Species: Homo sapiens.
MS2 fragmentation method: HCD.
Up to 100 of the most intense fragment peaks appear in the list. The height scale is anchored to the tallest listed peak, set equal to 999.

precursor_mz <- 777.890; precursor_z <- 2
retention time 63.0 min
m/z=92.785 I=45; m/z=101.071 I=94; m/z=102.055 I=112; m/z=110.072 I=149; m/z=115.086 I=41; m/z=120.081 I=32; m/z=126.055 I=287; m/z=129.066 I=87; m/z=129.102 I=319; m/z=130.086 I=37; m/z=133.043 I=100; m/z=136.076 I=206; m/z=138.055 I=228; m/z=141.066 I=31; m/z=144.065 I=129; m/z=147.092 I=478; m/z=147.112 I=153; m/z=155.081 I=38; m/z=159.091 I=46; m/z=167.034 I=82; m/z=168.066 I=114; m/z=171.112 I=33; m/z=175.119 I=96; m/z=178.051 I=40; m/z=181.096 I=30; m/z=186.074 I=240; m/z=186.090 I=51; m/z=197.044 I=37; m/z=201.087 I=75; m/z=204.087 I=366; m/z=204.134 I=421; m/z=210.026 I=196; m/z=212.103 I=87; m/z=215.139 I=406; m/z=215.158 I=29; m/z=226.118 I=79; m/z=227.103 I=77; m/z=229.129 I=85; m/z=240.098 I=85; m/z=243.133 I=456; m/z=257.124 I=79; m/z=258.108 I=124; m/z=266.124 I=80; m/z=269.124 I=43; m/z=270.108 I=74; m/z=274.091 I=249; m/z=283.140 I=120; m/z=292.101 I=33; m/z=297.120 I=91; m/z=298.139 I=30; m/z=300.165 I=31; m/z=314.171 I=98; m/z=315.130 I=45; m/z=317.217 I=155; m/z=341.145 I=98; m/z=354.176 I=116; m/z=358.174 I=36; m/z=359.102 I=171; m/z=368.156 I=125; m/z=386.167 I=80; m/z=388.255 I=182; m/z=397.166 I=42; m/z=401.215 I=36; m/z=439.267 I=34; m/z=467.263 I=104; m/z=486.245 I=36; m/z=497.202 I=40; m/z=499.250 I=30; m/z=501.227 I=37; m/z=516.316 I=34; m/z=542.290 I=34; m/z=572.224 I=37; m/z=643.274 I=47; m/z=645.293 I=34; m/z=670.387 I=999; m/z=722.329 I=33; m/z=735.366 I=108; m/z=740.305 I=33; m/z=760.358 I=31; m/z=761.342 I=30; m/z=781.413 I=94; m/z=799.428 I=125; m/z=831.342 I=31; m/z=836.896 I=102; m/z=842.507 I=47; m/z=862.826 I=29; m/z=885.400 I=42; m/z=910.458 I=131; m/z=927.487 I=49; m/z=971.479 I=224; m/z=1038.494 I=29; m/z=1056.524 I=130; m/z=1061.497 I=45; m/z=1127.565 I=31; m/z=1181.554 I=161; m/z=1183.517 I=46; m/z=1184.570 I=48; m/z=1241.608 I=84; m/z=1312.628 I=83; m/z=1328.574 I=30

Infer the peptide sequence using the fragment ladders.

The precursor ion (m/z 777.890, charge 2+) has a neutral mass of 1553.765 Da.

The y series goes from the C-terminus, and its starting value is water plus a proton (19.018):
y1 147.112: +128.094 = K
y2 204.134: +57.022 = G
y3 317.217: +113.083 = L/I
y4 388.255: +71.038 = A
y5 516.316: +128.061 = Q
y7 670.387: +154.071 = possibly G + P (order not shown)
y8 799.428: +129.041 = E
y9 927.487: +128.059 = Q
y10 1056.524: +129.037 = E
y11 1127.565: +71.041 = A
y? 1241.608: +114.043 = possibly N, or G + G
From the last y ion to the intact peptide (MH+): 313.16 = an unread stretch

b series (read from the N-terminus; start 1.007, a proton):
b2 243.133: +242.126 = possibly E + L/I, or K + N (order not shown)
b3 314.171: +71.038 = A
b? 499.250: +185.079 = possibly A + N, or G + Q (order not shown)
b? 885.400: +386.150 = an unread stretch

Combined: {242.126}A{114.043}AEQE{154.071}QALGK. These steps give only the mass of each gap. Leu and Ile weigh the same, so both are written L.

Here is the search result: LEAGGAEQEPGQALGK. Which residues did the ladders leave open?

242.126 Da is LE, whose residues add up to 242.127.
114.043 Da is GG, whose residues add up to 114.043.
154.071 Da is PG, whose residues add up to 154.074.
Whole peptide: calculated 1553.769 Da, measured 1553.765.

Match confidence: 99%
Identified fragments:
m/z 101.071: immonium Q
m/z 102.055: immonium E
m/z 129.102: y1-H2O
m/z 130.086: y1-NH3
m/z 147.112: y1
m/z 204.134: y2
m/z 215.139: a2
m/z 240.098: int(EAG-H2O)
m/z 243.133: b2
m/z 257.124: int(GQA)
m/z 258.108: int(EAG)
m/z 283.140: int(PGQ)
m/z 314.171: b3
m/z 315.130: int(EAGG)
m/z 317.217: y3
m/z 354.176: int(PGQA)
m/z 386.167: int(GAEQ)
m/z 388.255: y4
m/z 467.263: int(PGQAL)
m/z 499.250: b6
m/z 516.316: y5
m/z 670.387: y7
m/z 781.413: y8-H2O
m/z 799.428: y8
m/z 885.400: b9
m/z 910.458: y9-NH3
m/z 927.487: y9
m/z 1056.524: y10
m/z 1127.565: y11
m/z 1241.608: y13